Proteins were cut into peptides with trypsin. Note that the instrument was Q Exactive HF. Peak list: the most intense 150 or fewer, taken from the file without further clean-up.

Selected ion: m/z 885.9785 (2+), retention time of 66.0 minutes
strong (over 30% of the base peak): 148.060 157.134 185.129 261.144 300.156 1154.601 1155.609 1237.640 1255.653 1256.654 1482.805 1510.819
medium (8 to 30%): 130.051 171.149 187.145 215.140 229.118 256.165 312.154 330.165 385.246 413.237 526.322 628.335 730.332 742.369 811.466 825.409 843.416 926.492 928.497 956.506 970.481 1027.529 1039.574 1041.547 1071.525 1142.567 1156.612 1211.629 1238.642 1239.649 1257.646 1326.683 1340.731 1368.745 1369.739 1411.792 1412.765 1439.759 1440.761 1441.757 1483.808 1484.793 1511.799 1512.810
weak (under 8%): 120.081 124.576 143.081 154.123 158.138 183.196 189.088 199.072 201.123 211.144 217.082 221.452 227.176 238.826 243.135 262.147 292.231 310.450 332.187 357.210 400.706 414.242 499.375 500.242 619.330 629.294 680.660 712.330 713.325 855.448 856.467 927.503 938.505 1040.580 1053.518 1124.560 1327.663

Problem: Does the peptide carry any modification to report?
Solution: Negative.

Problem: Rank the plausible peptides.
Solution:
#1 LADLLERDLDTIAAIE [secure, 99%]

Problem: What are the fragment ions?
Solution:
  1255.653 b11+
  157.134 a2+
  1154.601 b10+
  185.129 b2+
  261.144 y2+
  300.156 b3+
  1237.640 b11-H2O+
  1256.654 b11+ iso1
  1510.819 b14+
  148.060 y1+
  1155.609 b10+ iso1
  1238.642 b11-H2O+ iso1
  1439.759 b13+
  926.492 b8+
  256.165 IAA internal
  1257.646 b11+ iso2
  187.145 TI-CO internal
  1156.612 b10+ iso2
  1239.649 b11-H2O+ iso2
  1039.574 b9+
  1340.731 y12-H2O+
  385.246 a4+
  628.335 b11++
  413.237 b4+
  1368.745 b12+
  1440.761 b13+ iso1
  215.140 TI internal
  1369.739 b12+ iso1
  312.154 LDT-H2O internal
  811.466 b7+
  330.165 LDT internal
  526.322 b5+
  130.051 y1-H2O+
  229.118 DL internal
  1441.757 b13+ iso2
  619.330 b11-H2O++
  201.123 DL-CO internal
  217.082 DT internal
  143.081 AA internal
  414.242 b4+ iso1
  927.503 b8+ iso1
  332.187 y3+
  1040.580 b9+ iso1
  357.210 TIAA internal
  158.138 a2+ iso1
  262.147 y2+ iso1
  227.176 LL internal
  199.072 DT-H2O internal
  243.135 y2-H2O+
  189.088 DT-CO internal

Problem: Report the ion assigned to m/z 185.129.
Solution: m/z 185.129 = b2+; the first 2 residues (LA), charge 1+.

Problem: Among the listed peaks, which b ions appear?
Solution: b2, b3, b4, b5, b7, b8, b9, b10, b11, b12, b13 and b14.

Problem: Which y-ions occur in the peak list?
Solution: y1, y2 and y3.